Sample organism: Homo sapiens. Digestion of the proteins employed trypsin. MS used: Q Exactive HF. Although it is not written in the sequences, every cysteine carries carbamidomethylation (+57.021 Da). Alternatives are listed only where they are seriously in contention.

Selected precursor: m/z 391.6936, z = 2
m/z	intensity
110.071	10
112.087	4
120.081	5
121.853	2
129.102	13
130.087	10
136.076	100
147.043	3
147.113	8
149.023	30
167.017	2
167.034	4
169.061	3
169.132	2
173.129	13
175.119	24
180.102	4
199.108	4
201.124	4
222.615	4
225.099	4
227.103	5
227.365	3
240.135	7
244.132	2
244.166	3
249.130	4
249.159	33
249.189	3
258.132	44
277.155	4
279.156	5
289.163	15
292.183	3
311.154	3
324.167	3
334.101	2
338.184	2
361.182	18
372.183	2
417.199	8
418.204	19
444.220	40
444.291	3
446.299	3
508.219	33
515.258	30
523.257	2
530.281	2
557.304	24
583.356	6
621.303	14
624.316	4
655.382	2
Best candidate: [Gln->pyro-Glu]-QGVPENR (probable)
Modifications: cyclisation to pyroglutamate on the N-terminus | Calculated monoisotopic mass: 781.3719 Da | Precursor mass error: +1.0 ppm | Intensity explained: 25% | Bond coverage: 5 of 6 | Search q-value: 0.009 | From protein: Plasma membrane calcium-transporting ATPase 4 (ATP2B4, P23634) | Location: 304-310 | Organism: Homo sapiens | Order not fixed by the main ion series: Q1-G2
Identified fragments: y1 = 175.119, y2 = 289.163, y3 = 418.204, y4 = 515.258, y4++ = 258.132, b2 = 169.061, y4-H2O++ = 249.130, a3 = 240.135, immonium R-NH3 = 112.087